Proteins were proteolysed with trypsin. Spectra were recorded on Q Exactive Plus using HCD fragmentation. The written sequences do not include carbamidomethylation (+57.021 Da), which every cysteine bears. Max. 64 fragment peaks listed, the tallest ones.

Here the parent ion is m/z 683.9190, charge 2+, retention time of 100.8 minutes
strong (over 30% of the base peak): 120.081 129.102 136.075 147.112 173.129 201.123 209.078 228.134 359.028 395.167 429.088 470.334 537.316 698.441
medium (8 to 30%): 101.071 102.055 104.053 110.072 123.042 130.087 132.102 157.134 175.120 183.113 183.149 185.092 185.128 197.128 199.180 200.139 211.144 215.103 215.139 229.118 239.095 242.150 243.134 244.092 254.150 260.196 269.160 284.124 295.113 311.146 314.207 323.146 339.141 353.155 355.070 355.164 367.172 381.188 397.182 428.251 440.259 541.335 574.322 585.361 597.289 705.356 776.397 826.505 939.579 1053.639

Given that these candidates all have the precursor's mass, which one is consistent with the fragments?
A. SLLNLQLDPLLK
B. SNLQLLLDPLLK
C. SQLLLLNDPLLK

A; SLLNLQLDPLLK.

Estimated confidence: 99%
Assignments: y1 at 147.112; y2 at 260.196; y4 at 470.334; y5 at 585.361; y6 at 698.441; y7 at 826.505; y8 at 939.579; y9 at 1053.639; b2 at 201.123; b3 at 314.207; b4 at 428.251; b5 at 541.335; y1-H2O at 129.102; y1-NH3 at 130.087; b2-H2O at 183.113; a2 at 173.129; imm(Q) at 101.071